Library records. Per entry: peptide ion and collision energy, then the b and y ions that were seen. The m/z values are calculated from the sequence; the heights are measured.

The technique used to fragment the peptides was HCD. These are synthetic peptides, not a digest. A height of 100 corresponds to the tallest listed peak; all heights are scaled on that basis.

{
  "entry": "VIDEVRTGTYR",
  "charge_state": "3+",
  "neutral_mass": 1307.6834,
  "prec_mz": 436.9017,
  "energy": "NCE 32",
  "m_z": [175.119, 213.160, 338.182, 377.204, 426.738, 491.259, 496.251, 548.773, 597.299, 605.315],
  "rel_int": [19, 3, 2, 1, 31, 28, 5, 100, 12, 57],
  "ann": ["y1", "b2", "y2", "y6++", "y7++", "y8++", "y4", "y9++", "y5", "y10++"]
}

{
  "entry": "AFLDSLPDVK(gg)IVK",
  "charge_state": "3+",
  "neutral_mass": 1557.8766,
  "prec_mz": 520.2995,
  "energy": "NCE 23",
  "m_z": [147.113, 219.113, 246.181, 332.197, 350.739, 359.265, 447.224, 456.779, 513.321, 534.256, 556.837, 601.403, 614.351, 647.340, 670.893, 700.472, 744.427, 815.499, 859.420, 912.551, 1025.635, 1112.667, 1227.694],
  "rel_int": [5, 36, 3, 6, 2, 2, 3, 44, 4, 6, 7, 5, 25, 6, 100, 3, 10, 5, 2, 48, 1, 2, 1],
  "ann": ["y1", "b2", "y2", "b3", "y5++", "y3", "b4", "y7++", "y8++", "b5", "y9++", "y4", "y10++", "b6", "y11++", "y5", "y12++", "y6", "b8", "y7", "y8", "y9", "y10"]
}

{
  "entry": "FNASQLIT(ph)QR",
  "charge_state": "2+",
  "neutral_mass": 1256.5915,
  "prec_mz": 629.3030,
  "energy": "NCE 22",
  "m_z": [175.119, 262.119, 303.178, 333.156, 420.188, 484.192, 548.246, 555.769, 597.276, 661.330, 710.360, 774.414, 838.418, 925.450, 996.487],
  "rel_int": [15, 100, 25, 53, 28, 91, 14, 14, 63, 27, 71, 43, 17, 79, 78],
  "ann": ["y1", "b2", "y2", "b3", "b4", "y3", "b5", "y9++", "y4", "b6", "y5", "b7", "y6", "y7", "y8"]
}

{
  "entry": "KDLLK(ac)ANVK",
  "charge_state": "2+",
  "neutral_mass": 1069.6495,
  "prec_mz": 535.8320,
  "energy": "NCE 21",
  "m_z": [147.113, 244.129, 246.181, 357.213, 360.224, 431.261, 462.779, 470.297, 601.367, 640.403, 711.440, 714.451, 825.483, 827.535, 924.551, 942.562],
  "rel_int": [62, 29, 24, 7, 7, 38, 7, 21, 48, 48, 21, 26, 26, 57, 88, 100],
  "ann": ["y1", "b2", "y2", "b3", "y3", "y4", "b8++", "b4", "y5", "b5", "b6", "y6", "b7", "y7", "b8", "y8"]
}

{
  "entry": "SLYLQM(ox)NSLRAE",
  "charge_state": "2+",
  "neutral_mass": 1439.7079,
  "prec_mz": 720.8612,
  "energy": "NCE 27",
  "m_z": [148.060, 201.123, 219.098, 364.187, 375.199, 418.700, 477.271, 482.729, 488.283, 539.271, 575.315, 605.329, 611.816, 620.803, 647.335, 677.345, 689.358, 752.365, 836.393, 866.408, 953.440, 964.452, 1066.524, 1077.536, 1222.625, 1240.599],
  "rel_int": [3, 38, 8, 85, 35, 1, 19, 24, 13, 27, 20, 6, 22, 64, 5, 3, 41, 5, 71, 3, 4, 100, 3, 68, 5, 35],
  "ann": ["y1", "b2", "y2", "b3", "y3", "y7++", "b4", "y8++", "y4", "y9++", "y5", "b5", "b10++", "y10++", "b11++", "y11++", "y6", "b6", "y7", "b7", "b8", "y8", "b9", "y9", "b10", "y10"]
}

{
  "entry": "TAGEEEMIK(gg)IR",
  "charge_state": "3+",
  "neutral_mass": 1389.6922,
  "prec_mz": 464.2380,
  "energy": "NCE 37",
  "m_z": [173.092, 175.119, 230.114, 288.203, 359.156, 488.199, 530.341, 617.241, 643.425, 774.465, 903.508, 1032.551],
  "rel_int": [25, 53, 5, 38, 5, 5, 100, 5, 67, 40, 30, 13],
  "ann": ["b2", "y1", "b3", "y2", "b4", "b5", "y3", "b6", "y4", "y5", "y6", "y7"]
}

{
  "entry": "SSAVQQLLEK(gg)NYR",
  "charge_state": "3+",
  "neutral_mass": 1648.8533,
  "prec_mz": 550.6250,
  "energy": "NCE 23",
  "m_z": [175.071, 175.119, 246.108, 338.182, 345.177, 347.685, 412.206, 452.225, 468.749, 473.235, 525.291, 589.320, 601.294, 653.349, 694.363, 702.883, 714.378, 738.402, 781.918, 823.406, 827.462, 936.490, 1049.574, 1177.632],
  "rel_int": [25, 2, 9, 3, 8, 3, 8, 6, 17, 2, 5, 9, 6, 43, 10, 49, 7, 100, 15, 15, 2, 9, 4, 4],
  "ann": ["b2", "y1", "b3", "y2", "b4", "y4++", "y5++", "y3", "y6++", "b5", "y7++", "y8++", "b6", "y9++", "y4", "y10++", "b7", "y11++", "y12++", "y5", "b8", "y6", "y7", "y8"]
}

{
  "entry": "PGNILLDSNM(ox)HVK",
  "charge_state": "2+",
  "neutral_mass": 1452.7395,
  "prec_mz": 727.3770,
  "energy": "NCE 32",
  "m_z": [147.113, 155.081, 246.181, 269.124, 382.208, 383.240, 495.293, 530.276, 536.776, 604.790, 608.377, 723.404, 731.350, 846.377, 959.461, 1071.514, 1072.546, 1185.630, 1356.694],
  "rel_int": [3, 16, 6, 100, 60, 10, 18, 3, 2, 9, 6, 3, 23, 35, 56, 3, 51, 7, 7],
  "ann": ["y1", "b2", "y2", "b3", "b4", "y3", "b5", "y4", "y9++", "b11++", "b6", "b7", "y6", "y7", "y8", "b10", "y9", "y10", "y12"]
}

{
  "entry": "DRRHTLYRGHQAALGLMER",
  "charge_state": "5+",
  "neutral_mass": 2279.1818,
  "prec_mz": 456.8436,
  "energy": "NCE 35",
  "m_z": [175.119, 214.622, 218.105, 272.135, 274.647, 283.151, 304.162, 431.562, 435.202, 474.248, 497.927, 521.606, 548.286, 559.301, 563.295, 572.638, 578.310, 605.308, 646.840, 710.869, 718.392, 746.387, 781.906, 858.454, 866.959],
  "rel_int": [52, 2, 7, 1, 4, 1, 37, 37, 100, 63, 89, 90, 12, 16, 2, 7, 41, 32, 2, 1, 4, 3, 4, 3, 2],
  "ann": ["y1", "b3++", "y3++", "b2", "y4++", "b4++", "y2", "b10+++", "y3", "b11+++", "b12+++", "b13+++", "y4", "b14+++", "y10++", "y15+++", "b9++", "y5", "b10++", "b11++", "y6", "b12++", "b13++", "y15++", "b15++"]
}

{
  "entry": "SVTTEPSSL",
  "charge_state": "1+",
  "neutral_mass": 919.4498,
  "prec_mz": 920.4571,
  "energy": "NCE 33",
  "m_z": [132.102, 187.108, 219.134, 288.155, 306.166, 389.203, 403.219, 518.246, 532.261],
  "rel_int": [1, 15, 12, 10, 12, 2, 100, 3, 2],
  "ann": ["y1", "b2", "y2", "b3", "y3", "b4", "y4", "b5", "y5"]
}

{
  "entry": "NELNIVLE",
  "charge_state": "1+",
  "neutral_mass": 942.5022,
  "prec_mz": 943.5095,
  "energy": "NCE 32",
  "m_z": [244.093, 261.145, 357.177, 360.213, 471.220, 584.304, 683.372, 796.456],
  "rel_int": [91, 8, 79, 3, 100, 86, 18, 3],
  "ann": ["b2", "y2", "b3", "y3", "b4", "b5", "b6", "b7"]
}

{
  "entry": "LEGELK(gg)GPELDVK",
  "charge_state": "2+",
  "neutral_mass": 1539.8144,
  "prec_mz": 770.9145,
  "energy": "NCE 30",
  "m_z": [147.113, 243.134, 246.181, 300.155, 361.208, 429.198, 474.292, 500.277, 542.282, 556.819, 603.335, 621.340, 649.851, 700.388, 757.409, 784.420, 841.441, 938.494, 999.547, 1067.537, 1112.631, 1180.621, 1241.674, 1295.648, 1298.695, 1394.716],
  "rel_int": [16, 26, 33, 19, 14, 20, 12, 7, 15, 9, 2, 4, 11, 21, 100, 18, 4, 2, 34, 2, 14, 2, 3, 4, 13, 1],
  "ann": ["y1", "b2", "y2", "b3", "y3", "b4", "y4", "y8++", "b5", "y9++", "y5", "y10++", "y11++", "y6", "y7", "b6", "b7", "b8", "y8", "b9", "y9", "b10", "y10", "b11", "y11", "b12"]
}